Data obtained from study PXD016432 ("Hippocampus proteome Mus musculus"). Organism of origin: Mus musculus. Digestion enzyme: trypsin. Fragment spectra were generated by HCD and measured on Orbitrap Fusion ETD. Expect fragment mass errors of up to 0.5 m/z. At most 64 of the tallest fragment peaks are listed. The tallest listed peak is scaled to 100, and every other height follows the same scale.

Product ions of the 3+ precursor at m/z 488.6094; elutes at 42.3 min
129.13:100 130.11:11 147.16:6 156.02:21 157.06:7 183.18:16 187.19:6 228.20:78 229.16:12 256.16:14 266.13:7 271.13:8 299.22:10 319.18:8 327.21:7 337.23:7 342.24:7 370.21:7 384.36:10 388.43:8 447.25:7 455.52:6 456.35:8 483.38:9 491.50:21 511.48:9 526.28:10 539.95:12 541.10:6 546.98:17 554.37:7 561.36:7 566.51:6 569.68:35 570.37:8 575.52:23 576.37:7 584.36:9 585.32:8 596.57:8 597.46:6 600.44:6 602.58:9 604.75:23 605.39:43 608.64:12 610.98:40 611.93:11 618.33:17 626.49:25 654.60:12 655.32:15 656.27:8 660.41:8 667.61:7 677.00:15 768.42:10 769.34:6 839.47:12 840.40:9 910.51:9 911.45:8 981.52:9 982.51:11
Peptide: (+57.02)-VVAGVAAALAHKYH
Estimated probability: 0.85
Alternatives: none
Precursor mass error: +1.3 ppm
Intensity explained: 51%
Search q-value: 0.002
Precursor neutral mass: 1462.806 Da
Stretches of unproven order: none
Fragment ions: 129.13 = a1, 228.20 = a2, 569.68 = y11^2+, 604.75 = y12^2+, 156.02 = y1, 491.50 = y9^2+, 655.32 = y5, 256.16 = b2, 839.47 = y7, 654.60 = y13^2+, 768.42 = y6, 299.22 = a3, 526.28 = a6, 384.36 = b4, 584.36 = y4, 483.38 = b5, 910.51 = y8, 981.52 = y9, 840.40 = y7 isotope, 319.18 = y2, 656.27 = y5 isotope, 447.25 = y3, 327.21 = b3, 554.37 = b6, 769.34 = y6 isotope